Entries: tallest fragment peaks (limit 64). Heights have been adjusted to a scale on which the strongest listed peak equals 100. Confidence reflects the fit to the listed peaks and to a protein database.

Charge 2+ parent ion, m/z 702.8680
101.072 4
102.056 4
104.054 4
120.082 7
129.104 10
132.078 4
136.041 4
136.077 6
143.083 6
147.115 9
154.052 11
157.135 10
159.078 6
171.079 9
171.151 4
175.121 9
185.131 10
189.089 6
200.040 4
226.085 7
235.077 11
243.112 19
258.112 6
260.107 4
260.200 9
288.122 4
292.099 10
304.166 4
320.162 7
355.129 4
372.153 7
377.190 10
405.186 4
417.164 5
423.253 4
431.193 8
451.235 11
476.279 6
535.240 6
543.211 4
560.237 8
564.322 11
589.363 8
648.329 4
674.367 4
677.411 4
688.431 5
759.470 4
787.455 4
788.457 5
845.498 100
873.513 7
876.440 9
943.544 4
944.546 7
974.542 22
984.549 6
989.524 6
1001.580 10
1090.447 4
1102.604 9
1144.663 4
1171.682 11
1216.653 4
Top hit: STNQEPALLFER, near certain
Mods: none
Elemental formula: C61H97N17O21
Theoretical neutral mass: 1403.7045 Da
Intensity explained: 52%
Stretches of unproven order: S1-T2, P6-A7
Assignments:
* 101.072 = Imm-Q
* 102.056 = Imm-E
* 120.082 = Imm-F
* 157.135 = int. AL-CO
* 171.079 = b2-H2O
* 175.121 = y1
* 185.131 = int. AL
* 189.089 = b2
* 243.112 = int. NQ
* 258.112 = int. QE
* 304.166 = y2
* 372.153 = int. NQE
* 423.253 = y7++
* 431.193 = b4
* 451.235 = y3
* 543.211 = b5-NH3
* 560.237 = b5
* 564.322 = y4
* 677.411 = y5
* 845.498 = y7
* 974.542 = y8
* 1102.604 = y9
* 1216.653 = y10
Probably co-isolated: SM(ox)GIQNAVLTDLK (2+), giving y1 147.115, b2 235.077, y2 260.200, b3 292.099, b4 405.186, y4 476.279, y5 589.363, y6 688.431, y7 759.470, y8 873.513, y9 1001.580, y11 1171.682

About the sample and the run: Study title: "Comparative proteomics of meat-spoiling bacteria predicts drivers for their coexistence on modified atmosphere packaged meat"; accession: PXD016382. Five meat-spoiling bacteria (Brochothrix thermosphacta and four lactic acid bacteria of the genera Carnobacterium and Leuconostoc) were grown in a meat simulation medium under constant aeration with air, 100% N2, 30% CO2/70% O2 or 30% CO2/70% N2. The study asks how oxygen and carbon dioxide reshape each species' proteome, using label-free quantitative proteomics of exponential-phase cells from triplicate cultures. The sample: material: bacterial cells; medium: meat simulation medium; time: exponential growth phase. The proteins had been digested by trypsin. Peptides were fragmented with HCD and the spectra were recorded on Q Exactive HF-X.